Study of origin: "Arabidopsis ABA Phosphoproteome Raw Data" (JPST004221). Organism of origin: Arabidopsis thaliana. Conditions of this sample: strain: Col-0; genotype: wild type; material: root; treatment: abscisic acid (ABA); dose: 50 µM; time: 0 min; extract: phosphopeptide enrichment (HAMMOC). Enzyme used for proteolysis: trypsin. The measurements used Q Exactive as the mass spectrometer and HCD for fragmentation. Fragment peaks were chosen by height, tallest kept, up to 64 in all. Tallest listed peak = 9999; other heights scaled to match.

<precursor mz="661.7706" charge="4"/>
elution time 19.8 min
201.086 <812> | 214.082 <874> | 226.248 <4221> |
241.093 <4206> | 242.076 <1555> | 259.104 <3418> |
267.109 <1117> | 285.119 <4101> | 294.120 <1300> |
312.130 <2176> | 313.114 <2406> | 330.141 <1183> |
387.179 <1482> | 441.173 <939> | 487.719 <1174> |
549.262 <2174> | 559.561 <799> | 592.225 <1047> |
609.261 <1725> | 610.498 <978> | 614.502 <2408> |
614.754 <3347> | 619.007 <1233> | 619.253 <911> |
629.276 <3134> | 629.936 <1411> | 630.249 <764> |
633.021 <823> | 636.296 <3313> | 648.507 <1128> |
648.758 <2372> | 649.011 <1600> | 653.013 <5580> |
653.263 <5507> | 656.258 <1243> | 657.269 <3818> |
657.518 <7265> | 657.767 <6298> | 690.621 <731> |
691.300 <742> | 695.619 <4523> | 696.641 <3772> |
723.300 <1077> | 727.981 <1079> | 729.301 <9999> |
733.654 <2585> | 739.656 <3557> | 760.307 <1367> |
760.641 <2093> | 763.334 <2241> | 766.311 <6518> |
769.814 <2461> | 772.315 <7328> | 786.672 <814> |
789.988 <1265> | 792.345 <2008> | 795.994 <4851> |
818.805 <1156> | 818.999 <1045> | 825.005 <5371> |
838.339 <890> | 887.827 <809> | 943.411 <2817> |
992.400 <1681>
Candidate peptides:
#1 GNSAETTPIHHS(ph)DNESNHSGTSER, probability 0.75
#2 GNSAETTPIHHSDNES(ph)NHSGTSER, probability 0.20
Observed mass: 2643.053 Da
Identified fragments, assuming the first:
| m/z | ion |
|---|---|
| 201.086 | int AE |
| 241.093 | b3-H2O |
| 242.076 | b3-NH3 |
| 259.104 | b3 |
| 312.130 | b4-H2O |
| 313.114 | b4-NH3 |
| 330.141 | b4 |
| 387.179 | y7 2+ |
| 441.173 | b5-H2O |
| 487.719 | y9 2+ |
| 549.262 | y5 |
| 609.261 | y11 2+ |
| 619.007 | y22 4+ |
| 619.253 | y22 4+ M+1 |
| 636.296 | y6 |
| 657.269 | parent-H2O 4+ |
| 657.518 | parent-NH3 4+ |
| 657.767 | y12-H2O 2+ |
| 695.619 | y18 3+ |
| 729.301 | y19 3+ |
| 769.814 | y14-H3PO4 2+ |
| 772.315 | y20 3+ |
| 795.994 | y21 3+ |
| 818.805 | y14 2+ |
| 825.005 | y22 3+ |
| 838.339 | y15-H3PO4 2+ |
| 943.411 | y17-H3PO4 2+ |
| 992.400 | y17 2+ |